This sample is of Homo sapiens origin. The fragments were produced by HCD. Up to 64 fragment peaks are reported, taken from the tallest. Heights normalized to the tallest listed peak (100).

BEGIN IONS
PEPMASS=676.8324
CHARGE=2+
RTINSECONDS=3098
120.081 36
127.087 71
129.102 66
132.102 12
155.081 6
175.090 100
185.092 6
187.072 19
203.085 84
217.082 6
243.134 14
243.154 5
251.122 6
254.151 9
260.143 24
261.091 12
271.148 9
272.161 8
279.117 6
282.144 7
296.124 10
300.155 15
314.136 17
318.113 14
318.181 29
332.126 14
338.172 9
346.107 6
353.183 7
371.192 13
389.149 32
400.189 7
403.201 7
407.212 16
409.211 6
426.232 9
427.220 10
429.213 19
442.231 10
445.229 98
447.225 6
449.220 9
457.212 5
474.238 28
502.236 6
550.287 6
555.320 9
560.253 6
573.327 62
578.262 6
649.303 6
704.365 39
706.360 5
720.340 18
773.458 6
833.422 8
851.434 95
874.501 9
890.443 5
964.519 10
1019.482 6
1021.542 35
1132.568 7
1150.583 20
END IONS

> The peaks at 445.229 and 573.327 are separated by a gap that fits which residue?
Gap of 128.098 observed, consistent with residue mass 128.095 for lysine (K).

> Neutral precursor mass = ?
A neutral mass of 1351.650 Da follows from (m/z − 1.00728) × 2.

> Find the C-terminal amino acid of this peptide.
That is leucine or isoleucine (L/I).

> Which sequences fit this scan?
AMEGIFMKPSEL
Probability correct: 0.99

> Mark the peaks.
y1 +L	132.102
y4 +PSE	445.229
y5 +K	573.327
y6 +M	704.365
y7 +F	851.434
y8 +I	964.519
y9 +G	1021.542
y10 +E	1150.583
b2 +AM	203.085
b3 +E	332.126
b4 +G	389.149
b5 +I	502.236
b6 +F	649.303
y2-H2O	243.134
y4-H2O	427.220
y5-H2O	555.320
y7-H2O	833.422
y10-H2O	1132.568
a2	175.090
a5	474.238
internal PS	185.092
internal EG	187.072
internal SE	217.082
internal FM-CO	251.122
internal MK	260.143
internal ME	261.091
internal FM	279.117
internal EGI-H2O	282.144
internal PSE-H2O	296.124
internal EGI	300.155
internal PSE	314.136
internal MEG	318.113
internal GIF	318.181
internal FMK	407.212
internal KPSE	442.231
internal EGIF	447.225
internal GIFM	449.220
imm(F)	120.081

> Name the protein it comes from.
Stromal cell-derived factor 2 (SDF2, Q99470), residues 190 to 201.

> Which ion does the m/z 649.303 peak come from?
It is b6 at m/z 649.303: the first 6 residues (AMEGIF), charge 1+.

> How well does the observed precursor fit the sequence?
The calculated m/z equals 676.8331; accordingly, the error equals -1.0 ppm.

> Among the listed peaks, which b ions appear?
b2, b3, b4, b5 and b6.